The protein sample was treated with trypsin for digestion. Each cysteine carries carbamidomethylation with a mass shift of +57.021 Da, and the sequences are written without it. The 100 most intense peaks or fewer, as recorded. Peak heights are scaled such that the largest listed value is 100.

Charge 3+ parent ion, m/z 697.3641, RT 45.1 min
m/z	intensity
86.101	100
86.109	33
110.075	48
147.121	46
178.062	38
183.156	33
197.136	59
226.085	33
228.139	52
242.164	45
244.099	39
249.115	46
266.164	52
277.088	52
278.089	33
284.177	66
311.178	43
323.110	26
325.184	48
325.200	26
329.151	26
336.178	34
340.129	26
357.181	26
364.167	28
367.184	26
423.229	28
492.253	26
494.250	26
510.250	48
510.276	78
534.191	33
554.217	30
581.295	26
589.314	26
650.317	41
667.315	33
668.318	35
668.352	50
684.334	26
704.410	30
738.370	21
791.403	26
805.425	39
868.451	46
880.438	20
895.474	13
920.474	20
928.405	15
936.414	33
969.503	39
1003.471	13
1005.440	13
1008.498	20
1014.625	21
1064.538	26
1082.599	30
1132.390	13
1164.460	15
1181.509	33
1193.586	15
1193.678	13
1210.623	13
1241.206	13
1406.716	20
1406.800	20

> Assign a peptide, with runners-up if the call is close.
LNENNVPVQLTSISAPEHK
Conf.: 99%

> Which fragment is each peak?
284.177: y2; 510.276: y4; 581.295: y5; 668.352: y6; 868.451: y8; 969.503: y9; 1082.599: y10; 1210.623: y11; 1406.800: y13; 228.139: b2; 357.181: b3; 684.334: b6; 880.438: b8; 1008.498: b9; 266.164: y2-H2O; 492.253: y4-H2O; 650.317: y6-H2O; 1064.538: y10-H2O; 1193.586: y11-NH3; 667.315: b6-NH3; 311.178: internal NVP; 325.184: internal PVQ; 364.167: internal PEH; 110.075: Imm-H

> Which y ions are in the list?
y2, y4, y5, y6, y8, y9, y10, y11 and y13.